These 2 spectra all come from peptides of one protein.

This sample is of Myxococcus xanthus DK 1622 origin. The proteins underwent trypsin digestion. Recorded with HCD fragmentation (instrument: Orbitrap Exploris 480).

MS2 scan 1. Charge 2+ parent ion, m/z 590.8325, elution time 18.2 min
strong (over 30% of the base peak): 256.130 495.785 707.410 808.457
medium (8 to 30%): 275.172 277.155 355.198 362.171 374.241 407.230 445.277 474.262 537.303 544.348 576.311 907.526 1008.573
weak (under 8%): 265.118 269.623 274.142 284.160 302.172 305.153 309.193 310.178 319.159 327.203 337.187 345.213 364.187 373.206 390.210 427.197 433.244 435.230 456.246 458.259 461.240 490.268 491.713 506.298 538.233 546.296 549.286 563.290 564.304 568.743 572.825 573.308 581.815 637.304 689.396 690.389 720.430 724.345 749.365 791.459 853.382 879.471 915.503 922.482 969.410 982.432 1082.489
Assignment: ATTVTYVAVGAK
Confidence: very strong, 99%
Interpreted peaks:
256.130: b3-H2O
265.118: internal TY
274.142: b3
275.172: y3
284.160: internal TTV-H2O
302.172: internal TTV
327.203: internal VAVG
345.213: a4
355.198: b4-H2O
364.187: internal VTY
373.206: b4
374.241: y4
433.244: internal YVAV
445.277: y5
456.246: b5-H2O
495.785: y10-H2O^2+
544.348: y6
690.389: y7-NH3
707.410: y7
808.457: y8
907.526: y9
1008.573: y10
Looks chimeric with: RHDEVSEEATLVPYK, charge 3, m/z 591.63; its peaks: y2 310.178, y3 407.230, y4 506.298, b5 637.304, y6 720.430, b7 853.382

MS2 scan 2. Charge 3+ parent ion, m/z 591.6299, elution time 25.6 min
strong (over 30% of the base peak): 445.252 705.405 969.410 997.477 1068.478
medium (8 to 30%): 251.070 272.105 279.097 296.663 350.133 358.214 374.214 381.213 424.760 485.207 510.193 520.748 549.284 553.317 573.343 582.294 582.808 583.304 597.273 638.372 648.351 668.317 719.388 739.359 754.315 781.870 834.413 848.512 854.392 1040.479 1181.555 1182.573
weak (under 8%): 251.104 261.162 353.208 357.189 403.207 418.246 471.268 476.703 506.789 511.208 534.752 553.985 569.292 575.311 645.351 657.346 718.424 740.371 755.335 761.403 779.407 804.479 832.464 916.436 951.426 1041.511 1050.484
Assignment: SQMIHAADDVLFAQAR
Confidence: very strong, 99%
Interpreted peaks:
261.162: internal LF
296.663: y5^2+
353.208: y6^2+
357.189: y3-NH3
374.214: y3
445.252: y4
476.703: b9-NH3^2+
485.207: b9^2+
534.752: b10^2+
597.273: b5
657.346: y12^2+
668.317: b6
705.405: y6
739.359: b7
779.407: y14^2+
804.479: y7
834.413: y15-H2O^2+
854.392: b8
969.410: b9
1040.479: a10
1050.484: b10-H2O
1068.478: b10
1181.555: b11

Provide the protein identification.
Amine oxidase domain-containing protein (MXAN_1943, Q1DAZ2).

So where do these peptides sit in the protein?
ATTVTYVAVGAK (286-297), SQMIHAADDVLFAQAR (363-378).

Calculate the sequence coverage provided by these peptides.
Of 437 residues, they cover 28 (6%).